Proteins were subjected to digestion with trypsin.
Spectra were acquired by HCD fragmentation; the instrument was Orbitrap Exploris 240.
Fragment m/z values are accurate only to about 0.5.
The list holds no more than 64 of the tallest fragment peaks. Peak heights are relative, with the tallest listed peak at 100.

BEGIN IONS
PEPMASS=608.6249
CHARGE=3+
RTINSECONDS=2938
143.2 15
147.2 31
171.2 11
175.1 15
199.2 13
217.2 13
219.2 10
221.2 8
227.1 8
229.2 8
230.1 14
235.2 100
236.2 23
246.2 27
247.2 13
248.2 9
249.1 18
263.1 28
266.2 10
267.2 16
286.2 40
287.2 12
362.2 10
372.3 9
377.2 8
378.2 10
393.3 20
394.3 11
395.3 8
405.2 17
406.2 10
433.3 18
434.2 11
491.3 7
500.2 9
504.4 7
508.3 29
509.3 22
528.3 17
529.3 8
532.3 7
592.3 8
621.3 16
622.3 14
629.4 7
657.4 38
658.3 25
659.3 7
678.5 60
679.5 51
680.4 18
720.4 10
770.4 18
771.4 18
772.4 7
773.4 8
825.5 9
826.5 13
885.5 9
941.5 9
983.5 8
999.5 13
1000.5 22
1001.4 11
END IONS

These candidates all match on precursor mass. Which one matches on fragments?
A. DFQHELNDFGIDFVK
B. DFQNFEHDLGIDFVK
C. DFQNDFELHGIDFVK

Chosen: A (DFQHELNDFGIDFVK). Matches (b and y ions) = 13 for A, 7 for B and 8 for C.

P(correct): 0.99
Fragment assignments: 147.2 = y1, 229.2 = y2-NH3, 235.2 = a2, 246.2 = y2, 263.1 = b2, 393.3 = y3, 500.2 = b8(2+) or a4, 508.3 = y4, 528.3 = b4, 529.3 = b4 13C, 621.3 = y5, 629.4 = a5, 657.4 = b5, 678.5 = y6, 770.4 = b6, 825.5 = y7, 999.5 = b8